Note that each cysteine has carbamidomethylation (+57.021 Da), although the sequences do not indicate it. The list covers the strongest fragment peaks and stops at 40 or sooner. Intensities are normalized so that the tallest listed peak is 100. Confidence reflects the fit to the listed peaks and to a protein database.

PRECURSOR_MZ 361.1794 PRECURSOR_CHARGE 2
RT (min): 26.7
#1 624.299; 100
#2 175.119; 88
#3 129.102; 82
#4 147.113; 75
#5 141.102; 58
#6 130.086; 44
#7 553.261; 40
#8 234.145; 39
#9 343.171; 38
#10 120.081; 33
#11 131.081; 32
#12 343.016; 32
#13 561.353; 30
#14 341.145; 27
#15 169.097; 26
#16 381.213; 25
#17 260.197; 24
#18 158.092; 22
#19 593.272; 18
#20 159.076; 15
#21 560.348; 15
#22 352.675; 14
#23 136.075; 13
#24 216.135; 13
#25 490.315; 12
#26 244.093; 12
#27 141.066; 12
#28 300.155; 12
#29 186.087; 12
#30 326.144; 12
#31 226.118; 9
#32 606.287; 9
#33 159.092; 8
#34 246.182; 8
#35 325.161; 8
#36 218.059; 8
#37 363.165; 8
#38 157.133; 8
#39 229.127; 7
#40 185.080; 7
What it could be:
1) PAGDFSK (99%)
PTMs: none
Calculated mass: 720.3443 Da
Precursor error: -0.0 ppm
Intensity explained: 56%
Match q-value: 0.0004
Taxon: Dicentrarchus labrax
Measured neutral mass: 720.344 Da
Residues whose order the peaks leave open: none
Fragment assignments:
147.113 → y(1)
234.145 → y(2)
381.213 → y(3)
553.261 → y(5)
624.299 → y(6)
169.097 → b(2)
226.118 → b(3)
341.145 → b(4)
129.102 → y(1)-H2O
130.086 → y(1)-NH3
216.135 → y(2)-H2O
606.287 → y(6)-H2O
141.102 → a(2)
244.093 → AGD internal
120.081 → imm F

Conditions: This one is from Dicentrarchus labrax. The study characterises the serum proteome of European sea bass by shotgun proteomics and compares serum from fish vaccinated against red-spotted grouper nervous necrosis nodavirus (RGNNV) with serum from unvaccinated fish. The sample: material: blood serum. Enzymatic digestion was performed using trypsin. The mass spectrometer was Orbitrap Exploris 480.